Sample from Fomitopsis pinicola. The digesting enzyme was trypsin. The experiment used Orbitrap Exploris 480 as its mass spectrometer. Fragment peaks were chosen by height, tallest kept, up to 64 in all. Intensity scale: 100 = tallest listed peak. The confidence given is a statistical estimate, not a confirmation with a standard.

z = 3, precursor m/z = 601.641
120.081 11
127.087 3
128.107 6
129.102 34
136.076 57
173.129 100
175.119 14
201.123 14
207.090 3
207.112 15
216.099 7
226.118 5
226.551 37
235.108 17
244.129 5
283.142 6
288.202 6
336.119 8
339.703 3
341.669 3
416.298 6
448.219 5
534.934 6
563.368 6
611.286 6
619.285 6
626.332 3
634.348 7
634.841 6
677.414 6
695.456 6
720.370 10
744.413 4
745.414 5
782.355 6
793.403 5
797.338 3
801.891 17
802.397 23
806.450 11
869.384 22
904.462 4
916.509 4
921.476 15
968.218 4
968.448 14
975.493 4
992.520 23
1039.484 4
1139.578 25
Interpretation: SIYGDKFADENFKLR 0.99
Intensity explained: 62%
Backbone bonds with an ion: 12 of 14
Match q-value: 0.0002
Measured neutral mass: 1801.901 Da
Stretches of unproven order: S1-I2, G4-D5
Interpreted peaks: imm(F) = 120.081, imm(Y) = 136.076, a2 = 173.129, y1 = 175.119, b2 = 201.123, int DK = 244.129, y2 = 288.202, int YGD = 336.119, y3 = 416.298, int GDKF = 448.219, y13 3+ = 534.934, y4 = 563.368, y10 2+ = 634.348, y5 = 677.414, y12 2+ = 720.370, b7-H2O = 793.403, y13 2+ = 801.891, y13 2+ isotope = 802.397, y6 = 806.450, y7-NH3 = 904.462, y7 = 921.476, y8-NH3 = 975.493, y8 = 992.520, y9 = 1139.578
Likely also present: YAVSYWEER [z=2] - b2 = 235.108, y4 = 619.285, y6 = 869.384, y7 = 968.448, y8 = 1039.484